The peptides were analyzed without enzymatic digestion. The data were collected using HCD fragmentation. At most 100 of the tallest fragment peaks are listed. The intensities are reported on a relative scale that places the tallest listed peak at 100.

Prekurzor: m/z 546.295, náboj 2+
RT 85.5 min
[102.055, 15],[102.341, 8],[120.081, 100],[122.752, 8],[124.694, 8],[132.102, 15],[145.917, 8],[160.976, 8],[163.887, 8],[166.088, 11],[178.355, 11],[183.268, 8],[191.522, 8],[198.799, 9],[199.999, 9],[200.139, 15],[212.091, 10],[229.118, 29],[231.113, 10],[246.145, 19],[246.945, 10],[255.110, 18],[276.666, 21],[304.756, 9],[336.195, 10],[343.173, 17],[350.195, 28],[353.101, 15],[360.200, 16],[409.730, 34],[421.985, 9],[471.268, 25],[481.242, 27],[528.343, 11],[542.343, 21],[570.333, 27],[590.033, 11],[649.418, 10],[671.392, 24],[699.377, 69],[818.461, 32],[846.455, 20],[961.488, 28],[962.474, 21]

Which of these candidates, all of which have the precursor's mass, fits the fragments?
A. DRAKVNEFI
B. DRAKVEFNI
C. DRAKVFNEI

B - DRAKVEFNI.

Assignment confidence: 0.99
Peak annotations: immonium E at 102.055, immonium F at 120.081, y1 at 132.102, int. AK at 200.139, y2-NH3 at 229.118, y2 at 246.145, b2-NH3 at 255.110, b5-H2O 2+ at 276.666, b3 at 343.173, b6 2+ at 350.195, b4 at 471.268, a5 at 542.343, b5 at 570.333, b6 at 699.377, b7 at 846.455